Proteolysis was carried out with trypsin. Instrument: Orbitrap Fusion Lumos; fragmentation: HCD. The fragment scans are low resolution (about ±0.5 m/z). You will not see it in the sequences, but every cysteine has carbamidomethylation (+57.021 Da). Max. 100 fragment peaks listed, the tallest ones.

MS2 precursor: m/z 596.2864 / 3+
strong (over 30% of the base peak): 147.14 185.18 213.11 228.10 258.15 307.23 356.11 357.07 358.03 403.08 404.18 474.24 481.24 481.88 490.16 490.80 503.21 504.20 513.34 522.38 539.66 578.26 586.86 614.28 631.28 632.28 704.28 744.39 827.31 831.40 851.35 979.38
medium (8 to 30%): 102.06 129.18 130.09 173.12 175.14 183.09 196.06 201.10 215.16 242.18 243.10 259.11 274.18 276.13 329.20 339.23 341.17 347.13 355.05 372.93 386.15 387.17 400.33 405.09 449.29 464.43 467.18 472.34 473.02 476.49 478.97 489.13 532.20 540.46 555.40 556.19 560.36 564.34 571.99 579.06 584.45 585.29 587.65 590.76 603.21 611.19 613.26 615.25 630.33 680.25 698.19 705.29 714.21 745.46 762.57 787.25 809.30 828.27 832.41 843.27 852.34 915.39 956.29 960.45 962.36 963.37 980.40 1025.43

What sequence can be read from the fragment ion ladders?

In neutral form, the 3+ precursor at m/z 596.2864 has a mass of 1785.837 Da.

Stepping through the y ions from the C-terminus, beginning from water plus a proton (19.018):
y1 147.14: +128.12 = K/Q
y2 276.13: +128.99 = E
y3 404.18: +128.05 = K/Q
y4 503.21: +99.03 = V
y5 631.28: +128.07 = K/Q
y6 744.39: +113.11 = L/I
y7 831.40: +87.01 = S
y8 960.45: +129.05 = E
Last y ion to MH+: 826.39 = a stretch of undetermined residues

b series, read from the N-terminus, beginning at a proton (1.007):
b2 243.10: +242.09 = possibly E + L/I, or K/Q + N (order not shown)
b4 467.18: +224.08 = possibly H + S (order not shown)
b6 611.19: +144.01 = possibly G + S (order not shown)
b7 698.19: +87.00 = S
b8 827.31: +129.12 = E
b9 956.29: +128.98 = E

From these steps alone: [242.09][224.08][144.01]SEESL(K/Q)V(K/Q)E(K/Q). L is written for L/I.

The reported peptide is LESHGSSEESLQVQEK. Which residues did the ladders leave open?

LE weighs 242.127, for the gap of 242.09.
SH weighs 224.091, for the gap of 224.08.
GS weighs 144.053, for the gap of 144.01.
Total: 1785.838 Da calculated, 1785.837 Da from the precursor.

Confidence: very strong
Ion assignments: 147.14 (y1), 243.10 (b2), 276.13 (y2), 386.15 (y3-H2O), 387.17 (y3-NH3), 404.18 (y3), 467.18 (b4), 481.24 (y8 2+), 503.21 (y4), 504.20 (y4 M+1), 522.38 (b10 2+), 611.19 (b6), 613.26 (y5-H2O), 631.28 (y5), 680.25 (b7-H2O), 698.19 (b7), 744.39 (y6), 745.46 (y6 M+1), 809.30 (b8-H2O), 827.31 (b8), 828.27 (b8 M+1), 831.40 (y7), 832.41 (y7 M+1), 956.29 (b9), 960.45 (y8)